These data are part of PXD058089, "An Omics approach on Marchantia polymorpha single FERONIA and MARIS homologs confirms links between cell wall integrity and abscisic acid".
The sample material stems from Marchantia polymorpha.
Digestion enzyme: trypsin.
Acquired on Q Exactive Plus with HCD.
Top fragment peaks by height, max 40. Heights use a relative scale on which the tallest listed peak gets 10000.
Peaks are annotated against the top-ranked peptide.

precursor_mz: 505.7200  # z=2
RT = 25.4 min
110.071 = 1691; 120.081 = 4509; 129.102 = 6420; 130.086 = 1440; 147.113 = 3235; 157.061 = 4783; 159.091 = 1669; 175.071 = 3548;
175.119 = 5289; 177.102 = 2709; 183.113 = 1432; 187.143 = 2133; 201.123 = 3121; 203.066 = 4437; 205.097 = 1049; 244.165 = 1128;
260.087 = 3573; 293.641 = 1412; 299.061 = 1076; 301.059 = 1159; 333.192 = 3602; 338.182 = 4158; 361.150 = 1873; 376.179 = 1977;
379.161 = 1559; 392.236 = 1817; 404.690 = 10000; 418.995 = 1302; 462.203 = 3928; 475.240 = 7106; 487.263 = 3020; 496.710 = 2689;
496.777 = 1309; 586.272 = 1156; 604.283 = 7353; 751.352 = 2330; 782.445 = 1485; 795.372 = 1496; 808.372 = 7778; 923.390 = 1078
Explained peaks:
immonium H: 110.071
immonium F: 120.081
a2: 175.071
y1: 175.119
internal GF-CO: 177.102
b2: 203.066
internal GF: 205.097
b3: 260.087
y4-H2O(2+): 293.641
y2: 338.182
y5(2+): 376.179
y6(2+): 404.690
y7(2+): 462.203
y3: 475.240
precursor-H2O(2+): 496.710
y4-H2O: 586.272
y4: 604.283
y5: 751.352
y6: 808.372
What it could be: {"SDGFEHYR": "99%"}
PTMs: none
Mass error: +0.1 ppm
Intensity explained: 62%
Backbone bonds with an ion: 7 of 7
Source protein: DNA sliding clamp PCNA (AXG93_1823s1010, A0A176VWJ6)
Protein positions: 195-202
Taxon: Marchantia polymorpha
Order taken from the database: none